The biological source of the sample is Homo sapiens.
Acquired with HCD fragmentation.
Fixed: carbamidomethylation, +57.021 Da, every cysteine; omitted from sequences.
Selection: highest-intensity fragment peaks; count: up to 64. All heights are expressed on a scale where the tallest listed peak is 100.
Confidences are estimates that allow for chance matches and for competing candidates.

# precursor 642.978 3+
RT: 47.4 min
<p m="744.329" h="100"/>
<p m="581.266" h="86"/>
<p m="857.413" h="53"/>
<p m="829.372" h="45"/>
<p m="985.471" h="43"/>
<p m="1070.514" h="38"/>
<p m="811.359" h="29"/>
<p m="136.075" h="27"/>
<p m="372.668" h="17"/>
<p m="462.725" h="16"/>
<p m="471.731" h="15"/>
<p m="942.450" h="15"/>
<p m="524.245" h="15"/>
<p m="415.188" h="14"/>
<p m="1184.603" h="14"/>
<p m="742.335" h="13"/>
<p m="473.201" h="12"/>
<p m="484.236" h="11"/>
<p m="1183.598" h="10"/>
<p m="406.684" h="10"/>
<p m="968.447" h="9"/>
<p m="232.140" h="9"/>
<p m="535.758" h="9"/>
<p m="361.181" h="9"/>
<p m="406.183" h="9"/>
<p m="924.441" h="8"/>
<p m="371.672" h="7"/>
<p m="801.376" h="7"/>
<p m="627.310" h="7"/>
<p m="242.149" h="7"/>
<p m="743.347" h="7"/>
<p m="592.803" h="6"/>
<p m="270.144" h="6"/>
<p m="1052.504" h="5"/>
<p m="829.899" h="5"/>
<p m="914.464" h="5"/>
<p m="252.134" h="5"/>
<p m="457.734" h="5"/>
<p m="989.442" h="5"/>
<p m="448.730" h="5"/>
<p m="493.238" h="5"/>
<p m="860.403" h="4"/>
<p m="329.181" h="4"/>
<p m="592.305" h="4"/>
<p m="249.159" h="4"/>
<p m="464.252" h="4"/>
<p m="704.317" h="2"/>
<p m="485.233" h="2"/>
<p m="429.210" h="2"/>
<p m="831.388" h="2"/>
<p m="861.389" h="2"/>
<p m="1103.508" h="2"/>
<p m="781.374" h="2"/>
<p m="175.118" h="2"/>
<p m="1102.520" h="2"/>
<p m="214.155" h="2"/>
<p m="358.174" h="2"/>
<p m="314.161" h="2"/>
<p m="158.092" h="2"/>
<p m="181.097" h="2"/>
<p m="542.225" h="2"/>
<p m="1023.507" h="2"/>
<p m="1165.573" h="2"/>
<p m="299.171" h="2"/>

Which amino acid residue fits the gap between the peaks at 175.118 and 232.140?
The distance between the peaks is 57.022, which fits the residue mass of glycine (G), 57.021.

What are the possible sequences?
PTAPPYDSIQIYGYEGR
Assignment confidence: very strong

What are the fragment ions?
175.12 y1, 232.14 y2, 361.18 y3, 181.10 y3^2, 524.25 y4, 581.27 y5, 744.33 y6, 372.67 y6^2, 857.41 y7, 429.21 y7^2, 985.47 y8, 493.24 y8^2, 270.14 b3, 464.25 b5, 627.31 b6, 742.34 b7, 829.37 b8, 942.45 b9, 1070.51 b10, 1183.60 b11, 158.09 y1-NH3, 968.45 y8-NH3, 484.24 y8-H2O^2, 252.13 b3-H2O, 811.36 b8-H2O, 924.44 b9-H2O, 1052.50 b10-H2O, 1165.57 b11-H2O, 242.15 a3, 801.38 a8, 914.46 a9, 329.18 SIQ internal, 358.17 PPY internal, 473.20 PPYD internal, 136.08 Imm-Y, 1184.60 b11 isotope

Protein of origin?
Cadherin-11 (CDH11, P55287), residues 732 to 748 (other genes whose proteins hold it: 1).

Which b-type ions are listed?
b3, b5, b6, b7, b8, b9, b10 and b11.

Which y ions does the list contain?
y1, y2, y3, y4, y5, y6, y7 and y8.

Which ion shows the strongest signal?
m/z 744.329 is identified as y6, representing the last 6 residues (YGYEGR), charge 1+.